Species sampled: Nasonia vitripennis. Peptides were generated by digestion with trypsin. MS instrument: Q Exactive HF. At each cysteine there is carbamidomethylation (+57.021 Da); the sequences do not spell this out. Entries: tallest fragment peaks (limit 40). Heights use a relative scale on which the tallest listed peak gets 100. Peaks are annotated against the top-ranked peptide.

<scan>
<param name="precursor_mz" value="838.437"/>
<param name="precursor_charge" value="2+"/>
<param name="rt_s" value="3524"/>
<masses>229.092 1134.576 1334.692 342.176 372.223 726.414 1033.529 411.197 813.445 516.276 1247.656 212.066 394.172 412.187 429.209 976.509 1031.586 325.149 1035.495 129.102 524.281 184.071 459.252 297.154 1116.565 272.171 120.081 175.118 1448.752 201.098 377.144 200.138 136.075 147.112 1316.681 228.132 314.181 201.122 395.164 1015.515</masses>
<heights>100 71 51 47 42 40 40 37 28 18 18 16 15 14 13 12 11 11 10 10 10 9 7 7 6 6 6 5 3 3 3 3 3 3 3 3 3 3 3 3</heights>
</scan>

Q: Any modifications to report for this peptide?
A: No modification to report.

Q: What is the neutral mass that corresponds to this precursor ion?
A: 1674.859 Da. Working: subtract the proton mass 1.00728 from the m/z, then multiply by 2.

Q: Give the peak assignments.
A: 147.112 is y(1) +K, 372.223 is y(4) +PGA, 459.252 is y(5) +S, 516.276 is y(6) +G, 726.414 is y(8) +PI, 813.445 is y(9) +S, 976.509 is y(10) +Y, 1033.529 is y(11) +G, 1134.576 is y(12) +T, 1247.656 is y(13) +I, 1334.692 is y(14) +S, 229.092 is b(2) +NN, 342.176 is b(3) +I, 429.209 is b(4) +S, 129.102 is y(1)-H2O, 200.138 is y(2)-H2O, 201.122 is y(2)-NH3, 1015.515 is y(11)-H2O, 1116.565 is y(12)-H2O, 1316.681 is y(14)-H2O, 212.066 is b(2)-NH3, 325.149 is b(3)-NH3, 411.197 is b(4)-H2O, 524.281 is b(5)-H2O, 201.098 is a(2), 314.181 is a(3), 228.132 is int. NI, 136.075 is immonium Y

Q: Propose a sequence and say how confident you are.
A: NNISITGYSPIGSPGAK, almost certain, 99%

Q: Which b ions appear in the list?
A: b2, b3 and b4.